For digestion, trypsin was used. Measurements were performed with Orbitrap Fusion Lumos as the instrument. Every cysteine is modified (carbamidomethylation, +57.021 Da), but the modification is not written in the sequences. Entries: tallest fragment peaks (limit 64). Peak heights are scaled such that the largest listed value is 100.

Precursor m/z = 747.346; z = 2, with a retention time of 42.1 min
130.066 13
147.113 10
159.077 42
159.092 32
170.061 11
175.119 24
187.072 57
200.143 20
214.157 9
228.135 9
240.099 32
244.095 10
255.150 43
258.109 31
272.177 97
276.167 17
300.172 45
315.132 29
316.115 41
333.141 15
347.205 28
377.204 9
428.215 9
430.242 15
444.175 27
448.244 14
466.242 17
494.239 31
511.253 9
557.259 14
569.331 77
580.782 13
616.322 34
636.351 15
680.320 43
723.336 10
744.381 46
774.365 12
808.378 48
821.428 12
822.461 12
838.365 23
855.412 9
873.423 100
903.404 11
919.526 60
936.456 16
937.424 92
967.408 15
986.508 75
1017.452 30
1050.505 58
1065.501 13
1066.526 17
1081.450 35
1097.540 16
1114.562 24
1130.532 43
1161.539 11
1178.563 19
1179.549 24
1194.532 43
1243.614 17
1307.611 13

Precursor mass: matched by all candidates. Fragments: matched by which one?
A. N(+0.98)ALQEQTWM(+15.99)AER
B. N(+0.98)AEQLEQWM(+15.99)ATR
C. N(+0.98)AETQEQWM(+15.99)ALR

Option B. b and y ion matches: 7 for A, 14 for B and 5 for C.

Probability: 95%
Labelled peaks: 873.423 -> y7-CH4SO; 937.424 -> y7; 986.508 -> y8-CH4SO; 1050.505 -> y8; 187.072 -> b2; 808.378 -> y6; 744.381 -> y6-CH4SO; 680.320 -> y5; 159.077 -> a2; 316.115 -> b3; 616.322 -> y5-CH4SO; 159.092 -> imm(W); 494.239 -> y4; 347.205 -> y3; 444.175 -> b4; 175.119 -> y1; 1114.562 -> y9-CH4SO; 1178.563 -> y9; 276.167 -> y2; 1243.614 -> y10-CH4SO; 430.242 -> y4-CH4SO; 557.259 -> b5; 1307.611 -> y10; 580.782 -> y9-H2O++; 1161.539 -> y9-NH3